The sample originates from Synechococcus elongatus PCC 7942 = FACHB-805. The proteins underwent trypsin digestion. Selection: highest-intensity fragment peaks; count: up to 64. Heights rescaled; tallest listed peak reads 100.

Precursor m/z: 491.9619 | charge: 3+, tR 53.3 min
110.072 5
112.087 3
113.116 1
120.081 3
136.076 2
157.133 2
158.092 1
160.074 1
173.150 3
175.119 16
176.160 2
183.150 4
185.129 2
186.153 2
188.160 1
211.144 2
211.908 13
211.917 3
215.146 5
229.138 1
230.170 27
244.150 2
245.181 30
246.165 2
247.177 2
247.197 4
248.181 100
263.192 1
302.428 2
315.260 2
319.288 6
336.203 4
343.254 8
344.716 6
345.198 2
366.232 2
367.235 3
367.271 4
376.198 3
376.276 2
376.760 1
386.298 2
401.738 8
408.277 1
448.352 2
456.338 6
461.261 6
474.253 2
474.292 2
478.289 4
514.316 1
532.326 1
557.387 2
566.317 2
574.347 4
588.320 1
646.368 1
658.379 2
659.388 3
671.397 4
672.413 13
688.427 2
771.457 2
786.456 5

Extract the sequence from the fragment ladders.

The 3+ precursor ion, m/z 491.9619, has neutral mass 1472.864 Da.

From a start of water plus a proton (19.018), the y ions read from the C-terminal end:
y1 175.119: +156.101 = R
y3 478.289: +303.170 = a gap (could be F + R, in either order)
y5 688.427: +210.138 = a gap (could be L/I + P, in either order)
Step from the final y ion to the whole peptide (MH+): 785.44 = a stretch that the mass alone does not identify

Reading the b ions from the N-terminus, with a proton (1.007) as the start:
b1 343.254: +342.247 = L/I with the terminal +229.16
b2 456.338: +113.084 = L/I
b3 557.387: +101.049 = T
b4 672.413: +115.026 = D
b5 786.456: +114.043 = N

So far the sequence reads [TMT6plex]-LLTDN<210.138><303.170>R, with masses in place of the unread parts. Leu and Ile weigh the same, so both are written L.

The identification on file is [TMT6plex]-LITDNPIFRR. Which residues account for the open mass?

210.138 Da is PI, whose residues add up to 210.137.
303.170 Da is FR, whose residues add up to 303.170.
Total: 1472.867 Da calculated, 1472.864 Da from the precursor.

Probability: 0.99
Peak labels: tag ion 230.170 | y1 175.119 | b4 672.413 | y6²⁺ 401.738 | b1 343.254 | b2 456.338 | y3-NH3 461.261 | y5²⁺ 344.716 | b5 786.456 | y5-NH3 671.397 | y4-NH3 574.347 | y5-NH3²⁺ 336.203 | y3 478.289 | Imm-F 120.081 | Imm-R-NH3 112.087 | a1 315.260 | b3 557.387 | y9²⁺ 566.317 | y5 688.427 | y1-NH3 158.092 | int. PIFR 514.316